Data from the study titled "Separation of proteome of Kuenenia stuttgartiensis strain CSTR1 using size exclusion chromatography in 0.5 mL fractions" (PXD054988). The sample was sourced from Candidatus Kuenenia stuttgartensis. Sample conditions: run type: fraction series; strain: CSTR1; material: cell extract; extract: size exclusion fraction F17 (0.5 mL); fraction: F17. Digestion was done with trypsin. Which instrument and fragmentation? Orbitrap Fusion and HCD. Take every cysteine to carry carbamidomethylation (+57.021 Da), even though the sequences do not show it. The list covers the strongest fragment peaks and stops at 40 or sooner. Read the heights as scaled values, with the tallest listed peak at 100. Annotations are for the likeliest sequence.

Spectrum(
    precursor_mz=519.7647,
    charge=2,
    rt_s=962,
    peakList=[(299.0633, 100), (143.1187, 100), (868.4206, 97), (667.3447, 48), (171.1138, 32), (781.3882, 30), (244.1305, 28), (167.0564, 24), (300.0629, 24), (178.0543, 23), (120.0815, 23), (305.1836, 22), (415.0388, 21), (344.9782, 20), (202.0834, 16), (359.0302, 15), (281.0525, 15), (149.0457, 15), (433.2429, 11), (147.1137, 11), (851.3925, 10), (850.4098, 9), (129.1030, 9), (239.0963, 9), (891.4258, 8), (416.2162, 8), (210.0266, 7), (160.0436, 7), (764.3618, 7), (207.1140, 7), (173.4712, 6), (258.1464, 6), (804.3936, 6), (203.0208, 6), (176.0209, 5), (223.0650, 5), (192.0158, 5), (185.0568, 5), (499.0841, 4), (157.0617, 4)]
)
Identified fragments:
y1+ +K: 147.1137
y3+ +GT: 305.1836
y4+ +Q: 433.2429
y6+ +FS: 667.3447
y7+ +N: 781.3882
y8+ +S: 868.4206
b2+ +GL: 171.1138
b3+ +S: 258.1464
y1-H2O+: 129.1030
y4-NH3+: 416.2162
y7-NH3+: 764.3618
y8-H2O+: 850.4098
y8-NH3+: 851.3925
a2+: 143.1187
int. SN: 202.0834
imm F: 120.0815
Peptide: GLSNFSQGTK
Conf.: 0.99
PTMs: none
Formula: C44H71N13O16
Intensity explained: 54%
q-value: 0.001
Specificity: one end was not made by the enzyme